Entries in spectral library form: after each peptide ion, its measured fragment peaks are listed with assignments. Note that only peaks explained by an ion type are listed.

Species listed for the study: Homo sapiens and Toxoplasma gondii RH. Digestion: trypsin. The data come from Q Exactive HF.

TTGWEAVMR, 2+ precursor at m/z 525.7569
    x 175.120, int 12, label y1+
    x 476.269, int 21, label y4+
    x 605.311, int 34, label y5+
    x 791.389, int 18, label y6+
    x 848.409, int 100, label y7+
ID confidence: 0.99